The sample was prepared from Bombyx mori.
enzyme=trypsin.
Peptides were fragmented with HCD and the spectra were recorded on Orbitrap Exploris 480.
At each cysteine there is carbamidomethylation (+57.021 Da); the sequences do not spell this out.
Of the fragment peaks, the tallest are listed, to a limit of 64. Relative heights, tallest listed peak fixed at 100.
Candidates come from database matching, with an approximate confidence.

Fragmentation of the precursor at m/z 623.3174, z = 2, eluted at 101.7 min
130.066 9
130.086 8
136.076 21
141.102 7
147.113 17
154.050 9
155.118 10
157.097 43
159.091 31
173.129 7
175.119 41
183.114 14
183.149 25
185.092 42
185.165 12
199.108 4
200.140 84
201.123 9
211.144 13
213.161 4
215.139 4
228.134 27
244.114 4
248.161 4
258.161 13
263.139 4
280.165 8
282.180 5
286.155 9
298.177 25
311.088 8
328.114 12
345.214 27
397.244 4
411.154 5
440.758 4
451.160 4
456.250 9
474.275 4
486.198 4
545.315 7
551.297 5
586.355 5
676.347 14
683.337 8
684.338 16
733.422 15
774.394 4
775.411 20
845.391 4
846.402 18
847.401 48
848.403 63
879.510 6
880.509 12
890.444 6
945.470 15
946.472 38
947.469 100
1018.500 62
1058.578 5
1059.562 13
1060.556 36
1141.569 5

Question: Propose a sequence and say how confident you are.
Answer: NIAGDVMAALDR (prob. 0.99)

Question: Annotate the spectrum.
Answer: 175.12 is y1, 200.14 is a2, 228.13 is b2, 474.28 is y4, 676.35 is y6, 775.41 is y7, 890.44 is y8, 947.47 is y9, 1018.50 is y10

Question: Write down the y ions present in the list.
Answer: y1, y4, y6, y7, y8, y9 and y10.

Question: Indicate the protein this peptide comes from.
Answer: Dynamin-type G domain-containing protein (101737843, A0A8R2HSM9), residues 372 to 383.